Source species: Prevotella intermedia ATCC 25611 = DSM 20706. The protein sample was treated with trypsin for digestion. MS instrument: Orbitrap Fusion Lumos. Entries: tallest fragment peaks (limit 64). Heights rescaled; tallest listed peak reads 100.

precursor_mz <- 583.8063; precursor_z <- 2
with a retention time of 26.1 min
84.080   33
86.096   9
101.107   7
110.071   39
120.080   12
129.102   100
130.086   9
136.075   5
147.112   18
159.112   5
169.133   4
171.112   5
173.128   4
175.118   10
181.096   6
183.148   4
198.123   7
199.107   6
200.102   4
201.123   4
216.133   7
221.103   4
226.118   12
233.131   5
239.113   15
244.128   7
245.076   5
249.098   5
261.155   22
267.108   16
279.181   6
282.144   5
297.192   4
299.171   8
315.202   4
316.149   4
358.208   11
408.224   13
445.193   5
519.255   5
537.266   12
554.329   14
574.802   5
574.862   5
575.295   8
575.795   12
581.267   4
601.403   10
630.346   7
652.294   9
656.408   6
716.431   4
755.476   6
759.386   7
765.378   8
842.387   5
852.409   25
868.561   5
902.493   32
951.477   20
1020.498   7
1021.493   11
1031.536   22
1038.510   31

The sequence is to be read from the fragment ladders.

A precursor at m/z 583.8063 with charge 2+ means a neutral mass of 1165.598 Da.

y ladder as read from the C-terminus, with water plus a proton (19.018) as the base:
y1 147.112: +128.094 = K
y2 261.155: +114.043 = N
y3 408.224: +147.069 = F
y4 537.266: +129.042 = E
y5 652.294: +115.028 = D
y6 765.378: +113.084 = L/I
y7 852.409: +87.031 = S
y8 951.477: +99.068 = V
y9 1038.510: +87.033 = S
From: last y ion; to: whole peptide (MH+); difference: 128.10 = K

Reading from the N-terminal end, the b series starts at a proton (1.007):
b2 216.133: +215.126 = a gap that may be K + S (this step gives no order)
b3 315.202: +99.069 = V
b(n) 630.346: +315.144 = an unassigned stretch
b(n) 759.386: +129.040 = E
b(n) 1020.498: +261.112 = a gap that may be F + N (this step gives no order)
Difference between MH+ less water and the last b ion: 128.10 = K

Matched peptide: KSVSLDEFNK. Calculated mass: 1165.598 Da. The masses do not tell L from I, so that choice is not read from the ladders.

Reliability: 99%
Explained peaks: 84.080 Imm-K-NH3; 86.096 Imm-L/I; 101.107 a1; 120.080 Imm-F; 129.102 y1-H2O; 130.086 y1-NH3; 147.112 y1; 198.123 b2-H2O; 199.107 b2-NH3; 216.133 b2; 244.128 y2-NH3; 261.155 y2; 297.192 b3-H2O; 315.202 b3; 316.149 internal SLD; 408.224 y3; 445.193 internal SLDE; 519.255 y4-H2O; 537.266 y4; 574.802 precursor-H2O++; 575.295 precursor-NH3++; 575.795 precursor-NH3++ isotope; 630.346 b6; 652.294 y5; 759.386 b7; 765.378 y6; 852.409 y7; 951.477 y8; 1020.498 b9; 1038.510 y9
Probably mixed in: QAVIVGLKPNK/2 at m/z 583.87, with 200.102 b2; 299.171 b3; 358.208 y3; 656.408 y6; 755.476 y7; 868.561 y8